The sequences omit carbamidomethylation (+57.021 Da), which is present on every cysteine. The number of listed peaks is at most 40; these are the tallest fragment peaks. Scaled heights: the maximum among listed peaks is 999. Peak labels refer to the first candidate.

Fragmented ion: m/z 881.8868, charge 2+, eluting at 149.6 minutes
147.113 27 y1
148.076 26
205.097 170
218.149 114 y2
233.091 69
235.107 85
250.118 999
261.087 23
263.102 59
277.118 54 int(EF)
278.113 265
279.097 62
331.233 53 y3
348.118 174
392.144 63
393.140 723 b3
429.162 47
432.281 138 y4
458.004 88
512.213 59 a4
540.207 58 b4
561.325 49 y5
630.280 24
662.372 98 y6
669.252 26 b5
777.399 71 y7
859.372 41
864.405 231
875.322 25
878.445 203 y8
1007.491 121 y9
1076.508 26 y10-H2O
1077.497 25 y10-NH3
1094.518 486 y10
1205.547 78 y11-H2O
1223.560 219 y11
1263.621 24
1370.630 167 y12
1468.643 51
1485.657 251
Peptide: (carb)-GYEFESETDTETIAK
Confidence: high, 99%
Also possible: n/a
PTMs: carbamylation on the N-terminus
Formula: C75H111N17O32
Monoisotopic mass: 1761.7581 Da
Error: +0.5 ppm
Explained intensity: 50%
Cleavages seen: 12 of 14
Source protein: Glutamine--fructose-6-phosphate aminotransferase [isomerizing] 2 (GFPT2, O94808)
Precursor neutral mass: 1761.759 Da

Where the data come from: The sample analysed here came from Homo sapiens. Conditions of this sample: strain: U2OS; material: whole cell lysate; method: SILAC (light vs heavy arginine), Q Exactive Top10 DDA. The peptides come from proteins digested with trypsin. Fragmentation type: HCD.